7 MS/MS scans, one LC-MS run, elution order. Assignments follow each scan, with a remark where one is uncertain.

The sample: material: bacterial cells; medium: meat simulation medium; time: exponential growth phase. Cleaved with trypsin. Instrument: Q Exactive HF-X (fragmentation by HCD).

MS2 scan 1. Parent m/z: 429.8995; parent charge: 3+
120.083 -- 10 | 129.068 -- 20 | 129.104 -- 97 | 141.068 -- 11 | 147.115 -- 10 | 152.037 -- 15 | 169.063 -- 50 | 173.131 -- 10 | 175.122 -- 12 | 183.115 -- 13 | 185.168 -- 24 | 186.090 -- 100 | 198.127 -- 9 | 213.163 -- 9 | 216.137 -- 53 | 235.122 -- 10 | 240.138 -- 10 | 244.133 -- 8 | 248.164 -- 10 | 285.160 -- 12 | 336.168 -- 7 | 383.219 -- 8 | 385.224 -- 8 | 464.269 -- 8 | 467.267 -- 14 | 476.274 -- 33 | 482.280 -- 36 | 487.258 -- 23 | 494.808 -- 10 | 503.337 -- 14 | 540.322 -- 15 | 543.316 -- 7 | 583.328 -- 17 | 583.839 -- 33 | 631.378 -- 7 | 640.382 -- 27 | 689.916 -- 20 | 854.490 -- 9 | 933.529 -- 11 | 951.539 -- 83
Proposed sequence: no peptide assigned
Neutral mass: 1286.677 Da

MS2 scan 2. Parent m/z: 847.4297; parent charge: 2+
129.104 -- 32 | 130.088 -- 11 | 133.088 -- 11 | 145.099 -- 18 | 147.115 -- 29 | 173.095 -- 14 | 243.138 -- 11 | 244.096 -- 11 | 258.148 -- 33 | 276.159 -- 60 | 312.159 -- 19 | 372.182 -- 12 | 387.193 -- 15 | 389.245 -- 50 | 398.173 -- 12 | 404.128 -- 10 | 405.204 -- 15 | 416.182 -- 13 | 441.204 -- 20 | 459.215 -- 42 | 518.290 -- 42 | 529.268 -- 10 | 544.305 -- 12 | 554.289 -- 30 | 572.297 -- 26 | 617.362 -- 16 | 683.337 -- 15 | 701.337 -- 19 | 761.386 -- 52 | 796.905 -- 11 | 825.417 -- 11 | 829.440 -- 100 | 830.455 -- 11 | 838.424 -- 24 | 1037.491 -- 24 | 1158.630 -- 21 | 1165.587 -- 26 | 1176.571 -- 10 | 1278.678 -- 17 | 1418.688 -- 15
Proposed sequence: TAGGELKD[-18.0106]GTYTLEEK (0.30); else TAGGELKDGT[-18.0106]YTLEEK (0.30); else TAGGELKDGTYT[-18.0106]LEEK (0.30)
The fragments leave the site open.
Neutral mass: 1692.845 Da
Matched peaks for the first candidate: 129.10 (y1-H2O), 130.09 (y1-NH3), 145.10 (a2), 147.12 (y1), 173.10 (b2), 243.14 (internal EL), 244.10 (internal GGE), 258.15 (y2-H2O), 276.16 (y2), 372.18 (internal LEE), 387.19 (y3-H2O), 398.17 (b5-H2O), 405.20 (y3), 416.18 (b5), 518.29 (y4), 529.27 (b6), 701.34 (b14-NH3++), 761.39 (y14++), 796.91 (y15++), 838.42 (parent-H2O++), 1037.49 (y9), 1165.59 (y10), 1176.57 (b12), 1278.68 (y11), 1418.69 (b14)

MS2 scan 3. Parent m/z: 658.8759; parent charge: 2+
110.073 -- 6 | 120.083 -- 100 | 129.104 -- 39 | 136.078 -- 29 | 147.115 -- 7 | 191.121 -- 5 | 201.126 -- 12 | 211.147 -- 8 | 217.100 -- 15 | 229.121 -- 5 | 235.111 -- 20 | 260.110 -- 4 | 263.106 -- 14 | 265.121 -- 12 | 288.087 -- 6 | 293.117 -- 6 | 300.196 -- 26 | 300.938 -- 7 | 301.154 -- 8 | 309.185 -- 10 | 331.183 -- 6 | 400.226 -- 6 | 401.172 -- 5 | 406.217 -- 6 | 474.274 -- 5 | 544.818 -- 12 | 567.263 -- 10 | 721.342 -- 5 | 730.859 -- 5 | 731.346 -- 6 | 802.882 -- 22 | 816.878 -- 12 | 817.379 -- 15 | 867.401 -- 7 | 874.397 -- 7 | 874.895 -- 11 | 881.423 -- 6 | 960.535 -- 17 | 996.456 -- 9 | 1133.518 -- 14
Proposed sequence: DLKN[+0.9840]NIVLGMAK (0.45); else DLKNN[+0.9840]IVLGMAK (0.35)
The fragments leave the site open.
Neutral mass: 1315.737 Da
Matched peaks for the first candidate: 129.10 (y1-H2O), 147.12 (y1), 201.13 (a2), 229.12 (b2), 331.18 (y3-H2O), 406.22 (y4), 544.82 (y10++), 960.54 (y9)

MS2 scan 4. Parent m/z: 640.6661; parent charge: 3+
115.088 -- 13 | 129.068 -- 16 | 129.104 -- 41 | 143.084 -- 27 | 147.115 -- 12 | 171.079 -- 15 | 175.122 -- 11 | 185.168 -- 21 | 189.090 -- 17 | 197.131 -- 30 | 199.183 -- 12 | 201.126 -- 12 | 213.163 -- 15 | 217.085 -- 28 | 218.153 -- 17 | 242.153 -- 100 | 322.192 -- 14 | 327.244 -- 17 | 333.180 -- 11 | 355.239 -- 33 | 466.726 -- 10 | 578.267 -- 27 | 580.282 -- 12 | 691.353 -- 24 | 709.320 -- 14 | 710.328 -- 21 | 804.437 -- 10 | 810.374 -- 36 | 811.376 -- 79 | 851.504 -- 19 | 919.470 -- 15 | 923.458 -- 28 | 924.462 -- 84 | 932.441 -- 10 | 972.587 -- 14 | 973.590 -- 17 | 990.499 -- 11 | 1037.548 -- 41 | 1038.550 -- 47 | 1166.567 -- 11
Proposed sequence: AGTNLADKSAADLLNMDAK via the M+1 peak (0.98)
Mods: none | Formula: C79H135N23O30S | Calculated mass: 1917.9466 Da | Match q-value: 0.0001 | Species: Carnobacterium divergens | Neutral mass: 1918.976 Da (M+1 peak)
Matched peaks: 129.07 (b2), 129.10 (y1-H2O), 147.12 (y1), 201.13 (y2-NH3), 218.15 (y2), 333.18 (y3), 578.27 (y5), 691.35 (y6), 804.44 (y7), 919.47 (y8), 924.46 (y18++), 990.50 (y9)

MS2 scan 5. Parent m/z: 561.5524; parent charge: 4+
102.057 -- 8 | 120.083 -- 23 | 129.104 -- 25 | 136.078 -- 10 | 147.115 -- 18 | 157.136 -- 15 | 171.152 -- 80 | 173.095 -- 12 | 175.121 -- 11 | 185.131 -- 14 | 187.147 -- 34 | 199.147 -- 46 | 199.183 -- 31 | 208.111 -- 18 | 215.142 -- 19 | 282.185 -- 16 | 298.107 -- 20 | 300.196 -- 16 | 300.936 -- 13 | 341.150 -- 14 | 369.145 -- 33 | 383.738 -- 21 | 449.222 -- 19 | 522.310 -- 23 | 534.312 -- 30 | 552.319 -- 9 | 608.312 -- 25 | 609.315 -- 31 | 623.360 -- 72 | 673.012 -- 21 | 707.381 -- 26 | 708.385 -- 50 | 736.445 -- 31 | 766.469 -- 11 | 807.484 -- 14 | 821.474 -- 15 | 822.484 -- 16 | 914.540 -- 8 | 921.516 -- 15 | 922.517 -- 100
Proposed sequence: LLN[+0.9840]GNVKFEEFEGKDIYVK (0.15); else ATELANGETALLNGKTQLDAGR (0.10)
Neutral mass: 2242.180 Da
Matched peaks for the first candidate: 120.08 (imm F), 136.08 (imm Y), 147.12 (y1), 199.18 (a2), 673.01 (y17+++), 822.48 (y7)

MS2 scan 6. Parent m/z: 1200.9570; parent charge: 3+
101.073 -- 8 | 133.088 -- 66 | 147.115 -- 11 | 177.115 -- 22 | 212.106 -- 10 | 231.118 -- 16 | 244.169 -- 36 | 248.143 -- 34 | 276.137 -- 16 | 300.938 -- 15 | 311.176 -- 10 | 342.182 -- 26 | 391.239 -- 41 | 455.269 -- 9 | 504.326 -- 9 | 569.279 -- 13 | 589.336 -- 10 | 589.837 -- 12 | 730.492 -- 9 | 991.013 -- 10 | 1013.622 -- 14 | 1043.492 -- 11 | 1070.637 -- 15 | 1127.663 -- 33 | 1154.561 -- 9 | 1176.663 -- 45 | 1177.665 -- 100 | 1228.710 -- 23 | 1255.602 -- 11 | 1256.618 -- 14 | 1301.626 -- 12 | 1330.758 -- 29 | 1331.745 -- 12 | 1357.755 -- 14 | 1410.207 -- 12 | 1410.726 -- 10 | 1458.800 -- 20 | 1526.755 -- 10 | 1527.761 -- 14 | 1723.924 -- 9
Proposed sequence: QFPNVTMKENEPLANYTYTETGGPADLLIFPK via the M+2 peak (0.75)
Neutral mass: 3599.849 Da (M+2 peak)
Matched peaks: 101.07 (a1), 147.12 (y1), 212.11 (internal GGP), 244.17 (y2), 248.14 (a2), 276.14 (b2), 311.18 (internal PNV), 391.24 (y3), 504.33 (y4), 569.28 (b5-NH3), 730.49 (y6), 1013.62 (y9), 1070.64 (y10), 1127.66 (y11), 1228.71 (y12), 1357.76 (y13), 1458.80 (y14)

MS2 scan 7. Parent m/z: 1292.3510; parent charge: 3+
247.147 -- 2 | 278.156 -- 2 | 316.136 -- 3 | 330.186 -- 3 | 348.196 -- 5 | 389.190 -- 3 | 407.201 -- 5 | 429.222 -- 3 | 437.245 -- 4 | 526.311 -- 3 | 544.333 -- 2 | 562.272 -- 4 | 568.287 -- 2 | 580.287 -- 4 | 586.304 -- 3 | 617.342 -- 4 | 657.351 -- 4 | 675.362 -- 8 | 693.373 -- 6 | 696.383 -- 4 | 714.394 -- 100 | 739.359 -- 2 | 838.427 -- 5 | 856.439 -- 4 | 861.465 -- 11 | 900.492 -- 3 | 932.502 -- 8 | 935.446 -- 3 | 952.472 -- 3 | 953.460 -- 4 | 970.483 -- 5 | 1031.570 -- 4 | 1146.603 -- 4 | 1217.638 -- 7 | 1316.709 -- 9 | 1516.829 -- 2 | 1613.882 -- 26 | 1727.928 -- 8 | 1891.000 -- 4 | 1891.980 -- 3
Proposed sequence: no peptide assigned
Neutral mass: 3874.031 Da